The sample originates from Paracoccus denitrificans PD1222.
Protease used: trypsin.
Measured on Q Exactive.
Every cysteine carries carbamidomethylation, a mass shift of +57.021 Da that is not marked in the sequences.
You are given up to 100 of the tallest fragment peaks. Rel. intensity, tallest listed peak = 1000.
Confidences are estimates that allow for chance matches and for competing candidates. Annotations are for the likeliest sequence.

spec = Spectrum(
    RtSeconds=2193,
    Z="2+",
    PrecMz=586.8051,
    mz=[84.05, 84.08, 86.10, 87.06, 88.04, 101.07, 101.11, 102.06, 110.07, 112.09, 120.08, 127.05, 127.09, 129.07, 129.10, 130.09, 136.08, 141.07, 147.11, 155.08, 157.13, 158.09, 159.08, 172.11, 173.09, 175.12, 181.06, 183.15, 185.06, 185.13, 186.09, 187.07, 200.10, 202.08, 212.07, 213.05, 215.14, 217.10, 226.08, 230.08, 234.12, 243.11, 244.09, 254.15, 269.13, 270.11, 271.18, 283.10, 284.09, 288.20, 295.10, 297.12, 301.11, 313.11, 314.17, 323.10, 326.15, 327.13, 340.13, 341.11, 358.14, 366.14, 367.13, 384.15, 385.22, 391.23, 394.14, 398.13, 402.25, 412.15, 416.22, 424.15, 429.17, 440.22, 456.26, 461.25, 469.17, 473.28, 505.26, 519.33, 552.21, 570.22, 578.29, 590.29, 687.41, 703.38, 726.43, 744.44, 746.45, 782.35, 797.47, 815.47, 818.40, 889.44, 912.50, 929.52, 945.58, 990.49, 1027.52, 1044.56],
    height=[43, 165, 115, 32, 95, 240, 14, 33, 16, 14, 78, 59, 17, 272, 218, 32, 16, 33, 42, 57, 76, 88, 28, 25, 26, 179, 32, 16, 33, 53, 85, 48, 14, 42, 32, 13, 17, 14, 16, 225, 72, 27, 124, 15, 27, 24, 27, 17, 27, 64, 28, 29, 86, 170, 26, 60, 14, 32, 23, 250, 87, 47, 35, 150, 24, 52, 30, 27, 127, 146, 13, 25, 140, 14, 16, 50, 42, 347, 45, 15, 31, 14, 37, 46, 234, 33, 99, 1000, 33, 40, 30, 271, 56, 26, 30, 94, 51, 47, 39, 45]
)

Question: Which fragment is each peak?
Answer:
| m/z | ion |
|---|---|
| 175.12 | y1 |
| 288.20 | y2 |
| 402.25 | y3 |
| 473.28 | y4 |
| 687.41 | y6 |
| 744.44 | y7 |
| 815.47 | y8 |
| 929.52 | y9 |
| 129.07 | b2 |
| 244.09 | b3 |
| 358.14 | b4 |
| 429.17 | b5 |
| 158.09 | y1-NH3 |
| 271.18 | y2-NH3 |
| 385.22 | y3-NH3 |
| 456.26 | y4-NH3 |
| 726.43 | y7-H2O |
| 797.47 | y8-H2O |
| 912.50 | y9-NH3 |
| 1027.52 | y10-NH3 |
| 226.08 | b3-H2O |
| 340.13 | b4-H2O |
| 341.11 | b4-NH3 |
| 412.15 | b5-NH3 |
| 469.17 | b6-NH3 |
| 570.22 | b7-NH3 |
| 101.07 | a2 |
| 578.29 | parent-NH3^2 |
| 141.07 | internal GT-H2O |
| 157.13 | internal LA-CO |
| 159.08 | internal GT |
| 185.13 | internal LA |
| 186.09 | internal NA |
| 187.07 | internal AD |
| 202.08 | internal DN-CO |
| 215.14 | internal TL |
| 230.08 | internal DN |
| 243.11 | internal NAG |
| 301.11 | internal ADN |
| 86.10 | L/I immonium |
| 87.06 | N immonium |
| 88.04 | D immonium |
| 112.09 | R-NH3 immonium |

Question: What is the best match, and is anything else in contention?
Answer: GADNAGTLANLR
How sure: confident, 99%

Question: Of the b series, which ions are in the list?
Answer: b2, b3, b4 and b5.

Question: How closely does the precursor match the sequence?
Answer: +0.9 ppm, based on a calculated m/z of 586.8046.

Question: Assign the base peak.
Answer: The signal at m/z 744.44 is annotated y7: the last 7 residues (GTLANLR), charge 1+.